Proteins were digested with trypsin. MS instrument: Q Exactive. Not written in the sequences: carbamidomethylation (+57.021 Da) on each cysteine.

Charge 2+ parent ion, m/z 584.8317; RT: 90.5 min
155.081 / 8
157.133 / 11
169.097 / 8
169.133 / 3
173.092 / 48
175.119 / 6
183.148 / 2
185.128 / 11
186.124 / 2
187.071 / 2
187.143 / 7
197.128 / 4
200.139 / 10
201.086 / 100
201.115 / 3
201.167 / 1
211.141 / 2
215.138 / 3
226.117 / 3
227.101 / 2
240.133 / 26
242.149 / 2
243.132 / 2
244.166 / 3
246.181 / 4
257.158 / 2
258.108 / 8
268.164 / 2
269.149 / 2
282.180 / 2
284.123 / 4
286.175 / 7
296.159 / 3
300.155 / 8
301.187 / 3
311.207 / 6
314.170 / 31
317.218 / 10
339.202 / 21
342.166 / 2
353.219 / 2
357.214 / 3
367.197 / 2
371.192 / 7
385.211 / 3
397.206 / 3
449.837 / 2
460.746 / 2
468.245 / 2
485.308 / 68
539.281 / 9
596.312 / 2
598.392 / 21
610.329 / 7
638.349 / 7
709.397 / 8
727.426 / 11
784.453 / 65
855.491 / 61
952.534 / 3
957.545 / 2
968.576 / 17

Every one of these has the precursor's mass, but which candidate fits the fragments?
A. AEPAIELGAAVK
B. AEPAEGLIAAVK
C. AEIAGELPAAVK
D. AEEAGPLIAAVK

Answer: C
b and y ions matched: 4 for A, 4 for B, 11 for C and 4 for D.

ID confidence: near certain
Identified fragments: 157.133 = int IA-CO | 169.097 = int PA | 173.092 = a(2) | 185.128 = int IA | 187.071 = int GE | 201.086 = b(2) | 215.138 = int EI-CO | 240.133 = int PAA | 242.149 = int IAG | 243.132 = int EI | 246.181 = y(2) | 258.108 = int AGE | 282.180 = int LPA | 286.175 = a(3) | 296.159 = b(3)-H2O | 300.155 = int GEL | 314.170 = b(3) | 317.218 = y(3) | 339.202 = int PAAV | 353.219 = int LPAA | 357.214 = a(4) | 367.197 = b(4)-H2O | 371.192 = int EIAG | 385.211 = b(4) | 397.206 = int GELP | 485.308 = y(5) | 598.392 = y(6) | 727.426 = y(7) | 784.453 = y(8) | 855.491 = y(9) | 968.576 = y(10)